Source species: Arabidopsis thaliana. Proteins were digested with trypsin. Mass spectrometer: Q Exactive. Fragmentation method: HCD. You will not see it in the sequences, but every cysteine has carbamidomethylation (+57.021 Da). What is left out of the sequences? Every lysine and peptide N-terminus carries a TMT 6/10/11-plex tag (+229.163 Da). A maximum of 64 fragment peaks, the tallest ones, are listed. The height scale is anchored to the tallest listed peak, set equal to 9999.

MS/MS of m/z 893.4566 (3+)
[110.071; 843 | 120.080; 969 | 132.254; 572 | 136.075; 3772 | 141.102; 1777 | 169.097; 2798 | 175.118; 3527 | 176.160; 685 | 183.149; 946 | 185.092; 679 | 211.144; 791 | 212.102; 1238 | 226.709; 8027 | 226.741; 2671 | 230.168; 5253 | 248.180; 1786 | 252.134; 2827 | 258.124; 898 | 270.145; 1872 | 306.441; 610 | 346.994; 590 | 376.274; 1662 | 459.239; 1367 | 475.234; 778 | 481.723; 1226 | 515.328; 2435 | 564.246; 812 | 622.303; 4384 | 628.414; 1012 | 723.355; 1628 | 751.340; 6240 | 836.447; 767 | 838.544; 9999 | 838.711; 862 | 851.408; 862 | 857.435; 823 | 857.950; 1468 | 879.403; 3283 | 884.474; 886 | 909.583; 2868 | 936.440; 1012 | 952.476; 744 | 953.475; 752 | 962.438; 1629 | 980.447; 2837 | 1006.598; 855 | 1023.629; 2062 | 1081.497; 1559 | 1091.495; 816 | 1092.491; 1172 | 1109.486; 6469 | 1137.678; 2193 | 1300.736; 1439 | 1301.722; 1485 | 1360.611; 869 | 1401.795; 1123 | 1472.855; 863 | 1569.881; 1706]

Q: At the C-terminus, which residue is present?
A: R (arginine).

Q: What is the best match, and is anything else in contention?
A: {"DNYEQTEPATYNNAPLLGVLAR": "almost certain, 99%"}

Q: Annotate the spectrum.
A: Imm-Y = 136.075 | internal PA-CO = 141.102 | internal PA = 169.097 | y1 = 175.118 | internal PL-CO = 183.149 | internal PL = 211.144 | cleaved tag = 230.168 | internal PAT-H2O = 252.134 | internal PAT = 270.145 | b2 = 459.239 | y5 = 515.328 | b3 = 622.303 | y6 = 628.414 | a4 = 723.355 | b4 = 751.340 | y8 = 838.544 | a5 = 851.408 | b5 = 879.403 | y9 = 909.583 | b6-H2O = 962.438 | b6 = 980.447 | y10-NH3 = 1006.598 | y10 = 1023.629 | a7 = 1081.497 | b7-H2O = 1091.495 | b7-NH3 = 1092.491 | b7 = 1109.486 | y11 = 1137.678 | y12 = 1300.736 | y12 M+1 = 1301.722 | b10-H2O = 1360.611 | y13 = 1401.795 | y15 = 1569.881

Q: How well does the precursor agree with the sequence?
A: theoretical_mz=893.4590; error=-2.6 ppm.